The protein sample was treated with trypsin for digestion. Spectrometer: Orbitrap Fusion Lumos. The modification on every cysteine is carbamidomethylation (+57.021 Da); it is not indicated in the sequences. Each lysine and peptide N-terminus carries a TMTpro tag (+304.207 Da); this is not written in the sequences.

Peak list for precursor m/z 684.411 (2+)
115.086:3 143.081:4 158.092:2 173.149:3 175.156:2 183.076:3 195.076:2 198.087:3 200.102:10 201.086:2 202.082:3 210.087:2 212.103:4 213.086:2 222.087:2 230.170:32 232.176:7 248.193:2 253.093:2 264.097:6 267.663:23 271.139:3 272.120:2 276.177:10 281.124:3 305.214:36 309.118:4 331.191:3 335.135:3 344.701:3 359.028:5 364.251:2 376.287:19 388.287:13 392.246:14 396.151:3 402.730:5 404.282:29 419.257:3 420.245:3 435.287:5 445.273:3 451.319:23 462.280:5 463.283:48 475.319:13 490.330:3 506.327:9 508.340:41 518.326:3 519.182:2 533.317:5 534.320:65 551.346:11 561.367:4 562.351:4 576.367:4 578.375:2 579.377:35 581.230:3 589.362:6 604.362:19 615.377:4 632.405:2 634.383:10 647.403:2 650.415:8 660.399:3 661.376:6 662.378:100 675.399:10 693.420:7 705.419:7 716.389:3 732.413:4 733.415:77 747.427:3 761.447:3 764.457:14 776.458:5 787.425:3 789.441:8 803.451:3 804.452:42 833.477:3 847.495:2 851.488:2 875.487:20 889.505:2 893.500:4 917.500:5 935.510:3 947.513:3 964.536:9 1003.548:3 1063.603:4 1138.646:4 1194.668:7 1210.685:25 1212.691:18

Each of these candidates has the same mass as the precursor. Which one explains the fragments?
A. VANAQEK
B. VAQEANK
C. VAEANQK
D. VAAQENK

The answer is C.

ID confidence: 99%
Assigned peaks:
cleaved tag 305.214
a1 376.287
b1 404.282
y1 451.319
b2 475.319
y2-H2O 561.367
y2-NH3 562.351
a3 576.367
y2 579.377
b3 604.362
a4 647.403
b4 675.399
y3 693.420
y4-NH3 747.427
a5 761.447
y4 764.457
b5 789.441
y5-H2O 875.487
a6 889.505
y5 893.500
b6 917.500
y6-NH3 947.513
y6 964.536